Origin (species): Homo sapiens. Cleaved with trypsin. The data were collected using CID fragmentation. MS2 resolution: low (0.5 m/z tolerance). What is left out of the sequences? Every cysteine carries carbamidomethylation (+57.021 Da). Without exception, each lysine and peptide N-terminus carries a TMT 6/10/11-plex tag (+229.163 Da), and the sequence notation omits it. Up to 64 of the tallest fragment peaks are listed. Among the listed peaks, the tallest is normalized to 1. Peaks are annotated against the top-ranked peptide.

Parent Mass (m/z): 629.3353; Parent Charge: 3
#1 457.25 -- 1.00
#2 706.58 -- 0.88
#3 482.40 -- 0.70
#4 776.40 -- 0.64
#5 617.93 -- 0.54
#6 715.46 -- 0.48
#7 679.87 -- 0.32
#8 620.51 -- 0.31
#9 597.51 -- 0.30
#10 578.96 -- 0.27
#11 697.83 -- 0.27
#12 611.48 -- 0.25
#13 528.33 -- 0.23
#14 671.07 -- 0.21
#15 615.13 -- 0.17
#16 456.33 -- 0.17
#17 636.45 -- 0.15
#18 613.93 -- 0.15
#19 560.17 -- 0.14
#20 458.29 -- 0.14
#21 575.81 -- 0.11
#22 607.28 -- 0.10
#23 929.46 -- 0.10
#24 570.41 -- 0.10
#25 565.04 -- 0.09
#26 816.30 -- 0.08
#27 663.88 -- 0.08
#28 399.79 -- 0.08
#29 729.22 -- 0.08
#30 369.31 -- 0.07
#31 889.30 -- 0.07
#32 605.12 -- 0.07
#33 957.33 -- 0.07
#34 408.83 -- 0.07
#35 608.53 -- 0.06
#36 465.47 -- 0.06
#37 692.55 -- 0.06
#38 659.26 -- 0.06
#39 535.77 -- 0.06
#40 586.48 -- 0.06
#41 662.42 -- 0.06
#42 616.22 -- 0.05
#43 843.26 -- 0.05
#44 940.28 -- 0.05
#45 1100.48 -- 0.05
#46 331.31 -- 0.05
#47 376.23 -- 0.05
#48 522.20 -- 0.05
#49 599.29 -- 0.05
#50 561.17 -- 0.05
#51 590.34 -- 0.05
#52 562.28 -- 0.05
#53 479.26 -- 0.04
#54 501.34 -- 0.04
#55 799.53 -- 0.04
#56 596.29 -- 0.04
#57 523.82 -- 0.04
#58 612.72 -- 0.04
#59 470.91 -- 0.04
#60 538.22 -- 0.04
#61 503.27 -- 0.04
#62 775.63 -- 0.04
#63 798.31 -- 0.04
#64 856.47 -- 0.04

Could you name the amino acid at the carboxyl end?
R = arginine.

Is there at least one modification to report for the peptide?
No modifications to list.

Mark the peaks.
y4 457.25, y5 528.33, y9(2+) 479.26, y10(2+) 535.77, y11(2+) 586.48, b1 331.31, b7 929.46, b10(2+) 636.45, b11(2+) 679.87, b15(2+) 856.47, b9-18(2+) 570.41, b11-18(2+) 671.07, b12-18(2+) 706.58, b5 or b12(2+) 715.46, y4 isotope 458.29

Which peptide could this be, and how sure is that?
TPSTVTLNNNSAPANR, probability 0.99